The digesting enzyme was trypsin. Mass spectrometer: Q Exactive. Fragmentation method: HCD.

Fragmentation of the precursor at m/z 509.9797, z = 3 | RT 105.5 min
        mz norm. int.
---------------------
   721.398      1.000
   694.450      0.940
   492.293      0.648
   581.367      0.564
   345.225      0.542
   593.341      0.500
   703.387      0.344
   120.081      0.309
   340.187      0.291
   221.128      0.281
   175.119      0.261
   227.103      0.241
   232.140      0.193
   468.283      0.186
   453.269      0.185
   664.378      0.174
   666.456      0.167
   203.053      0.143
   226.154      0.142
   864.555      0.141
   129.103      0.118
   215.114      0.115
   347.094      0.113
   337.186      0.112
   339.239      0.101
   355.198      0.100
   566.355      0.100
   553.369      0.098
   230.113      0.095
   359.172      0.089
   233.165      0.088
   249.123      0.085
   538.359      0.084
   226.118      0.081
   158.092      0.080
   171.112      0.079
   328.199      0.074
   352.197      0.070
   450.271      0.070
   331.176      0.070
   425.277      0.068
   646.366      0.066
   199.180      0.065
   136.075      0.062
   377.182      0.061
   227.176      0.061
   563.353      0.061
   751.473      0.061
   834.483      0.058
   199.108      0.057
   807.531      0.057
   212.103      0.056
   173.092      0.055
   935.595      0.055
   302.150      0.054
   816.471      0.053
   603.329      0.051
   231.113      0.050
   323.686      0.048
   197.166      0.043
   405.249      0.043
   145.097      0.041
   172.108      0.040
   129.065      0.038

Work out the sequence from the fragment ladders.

The precursor sits at m/z 509.9797 with charge 3+, so the neutral mass is 1526.917 Da.

Starting from water plus a proton (19.018), the y series reads from the C-terminus:
y1 175.119: +156.101 = R
y2 232.140: +57.021 = G
y3 345.225: +113.085 = L/I
y4 492.293: +147.068 = F
y5 593.341: +101.048 = T
y6 664.378: +71.037 = A
y7 721.398: +57.020 = G
y8 834.483: +113.085 = L/I
Step from the final y ion to the whole peptide (MH+): 693.44 = a stretch that the mass alone does not identify

b series, reading in from the N-terminus, initial value a proton (1.007):
b2 226.154: +225.147 = a gap that fits K + P (order open)
b3 355.198: +129.044 = E
b4 468.283: +113.085 = L/I
b5 581.367: +113.084 = L/I
b6 694.450: +113.083 = L/I
b7 807.531: +113.081 = L/I
b8 864.555: +57.024 = G
b9 935.595: +71.040 = A

Sequence with mass gaps: [gap 225.147]ELLLLGATFLGR. Each L may be isoleucine.

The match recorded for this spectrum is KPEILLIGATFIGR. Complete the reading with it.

225.147: KP, 225.148 by calculation
Its calculated mass is 1526.918 Da, and the precursor gives 1526.917.

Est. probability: 0.99
Labelled peaks: imm. F (120.08) | internal-GA (129.07) | internal-AT-CO (145.10) | y1-NH3 (158.09) | internal-IG (171.11) | internal-AT (173.09) | y1 (175.12) | internal-PE-CO (199.11) | internal-IL-CO (199.18) | internal-GAT-H2O (212.10) | y2-NH3 (215.11) | internal-TF-CO (221.13) | b2 (226.15) | internal-PE (227.10) | internal-IL (227.18) | internal-GAT (230.11) | internal-TF-H2O (231.11) | y2 (232.14) | internal-TF (249.12) | y6-H2O++ (323.69) | y3-NH3 (328.20) | b3-H2O (337.19) | internal-PEI (340.19) | y3 (345.23) | y7-H2O++ (352.20) | b3 (355.20) | internal-GATF (377.18) | b4-H2O (450.27) | internal-PEIL (453.27) | b4 (468.28) | y4 (492.29) | a5 (553.37) | b5-H2O (563.35) | internal-PEILL (566.36) | b5 (581.37) | y5 (593.34) | y6-H2O (646.37) | y6 (664.38) | a6 (666.46) | b6 (694.45) | y7-H2O (703.39) | y7 (721.40) | b7 (807.53) | y8-H2O (816.47) | y8 (834.48) | b8 (864.56) | b9 (935.60)